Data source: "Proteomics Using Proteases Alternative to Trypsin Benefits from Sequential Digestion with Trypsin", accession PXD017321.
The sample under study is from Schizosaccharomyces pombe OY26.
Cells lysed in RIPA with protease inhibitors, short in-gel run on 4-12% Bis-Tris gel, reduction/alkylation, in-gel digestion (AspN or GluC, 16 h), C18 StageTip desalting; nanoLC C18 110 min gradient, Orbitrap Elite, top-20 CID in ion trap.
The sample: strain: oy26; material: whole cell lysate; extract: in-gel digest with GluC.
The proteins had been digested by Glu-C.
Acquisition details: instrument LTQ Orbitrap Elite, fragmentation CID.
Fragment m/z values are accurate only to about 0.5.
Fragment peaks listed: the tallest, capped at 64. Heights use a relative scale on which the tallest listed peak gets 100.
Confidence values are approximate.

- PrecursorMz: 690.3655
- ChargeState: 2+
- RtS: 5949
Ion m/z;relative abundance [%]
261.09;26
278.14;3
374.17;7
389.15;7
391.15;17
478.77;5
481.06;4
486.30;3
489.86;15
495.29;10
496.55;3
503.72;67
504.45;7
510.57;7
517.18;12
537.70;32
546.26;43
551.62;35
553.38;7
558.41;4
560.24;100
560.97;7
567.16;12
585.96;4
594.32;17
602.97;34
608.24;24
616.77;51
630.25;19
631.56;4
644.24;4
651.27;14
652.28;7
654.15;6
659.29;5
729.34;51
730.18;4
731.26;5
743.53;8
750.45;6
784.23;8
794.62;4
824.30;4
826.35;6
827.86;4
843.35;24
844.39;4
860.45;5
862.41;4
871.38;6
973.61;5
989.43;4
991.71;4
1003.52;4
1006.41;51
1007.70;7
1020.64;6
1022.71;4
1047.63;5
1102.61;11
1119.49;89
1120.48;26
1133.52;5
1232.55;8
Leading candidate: C[Carbamidomethyl]VEKIVNYLLE (99%)
Modified residues: carbamidomethylation on C1
Monoisotopic mass: 1378.7166 Da
Precursor mass error: -0.1 ppm
Intensity explained: 57%
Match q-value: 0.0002
Species: Schizosaccharomyces pombe
Precursor neutral mass: 1378.716 Da
Peak labels:
  261.09 y2
  374.17 y3
  389.15 b3
  503.72 b8 2+
  517.18 b4
  560.24 b9 2+
  616.77 b10 2+
  630.25 b5
  651.27 y5
  652.28 y5 M+1
  729.34 b6
  730.18 b6 M+1
  750.45 y6
  826.35 b7-NH3
  843.35 b7
  844.39 b7 M+1
  989.43 b8-NH3
  1006.41 b8
  1102.61 y9-H2O or b9-NH3
  1119.49 b9
  1232.55 b10